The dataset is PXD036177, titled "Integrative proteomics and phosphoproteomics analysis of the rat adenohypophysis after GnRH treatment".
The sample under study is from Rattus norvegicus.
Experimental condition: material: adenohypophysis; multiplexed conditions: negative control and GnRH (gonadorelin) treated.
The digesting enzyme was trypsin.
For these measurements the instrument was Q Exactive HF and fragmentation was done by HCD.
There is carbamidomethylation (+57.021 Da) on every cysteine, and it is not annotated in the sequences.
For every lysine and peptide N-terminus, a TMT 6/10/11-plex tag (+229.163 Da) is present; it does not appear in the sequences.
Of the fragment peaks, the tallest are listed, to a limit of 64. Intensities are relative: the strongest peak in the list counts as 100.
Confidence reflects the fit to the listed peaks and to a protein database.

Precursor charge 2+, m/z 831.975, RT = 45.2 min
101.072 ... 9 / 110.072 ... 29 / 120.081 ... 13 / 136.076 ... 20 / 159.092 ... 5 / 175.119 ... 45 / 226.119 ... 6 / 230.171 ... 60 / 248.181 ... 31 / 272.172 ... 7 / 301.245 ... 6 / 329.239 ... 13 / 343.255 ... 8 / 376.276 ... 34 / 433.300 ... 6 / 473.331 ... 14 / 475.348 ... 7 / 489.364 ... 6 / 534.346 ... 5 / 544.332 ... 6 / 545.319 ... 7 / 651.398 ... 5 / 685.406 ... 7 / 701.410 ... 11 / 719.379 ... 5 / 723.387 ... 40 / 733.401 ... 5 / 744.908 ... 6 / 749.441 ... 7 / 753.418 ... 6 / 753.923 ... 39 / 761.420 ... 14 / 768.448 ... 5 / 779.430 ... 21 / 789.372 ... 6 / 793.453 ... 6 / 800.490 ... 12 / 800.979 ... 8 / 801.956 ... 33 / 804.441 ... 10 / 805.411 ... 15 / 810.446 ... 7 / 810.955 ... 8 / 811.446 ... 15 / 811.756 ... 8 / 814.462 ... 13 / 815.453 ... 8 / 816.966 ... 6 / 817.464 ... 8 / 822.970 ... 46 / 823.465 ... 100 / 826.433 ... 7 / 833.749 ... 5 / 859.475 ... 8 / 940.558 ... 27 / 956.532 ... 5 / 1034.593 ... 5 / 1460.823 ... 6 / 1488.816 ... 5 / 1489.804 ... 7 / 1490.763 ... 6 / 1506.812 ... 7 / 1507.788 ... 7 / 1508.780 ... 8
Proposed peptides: unassigned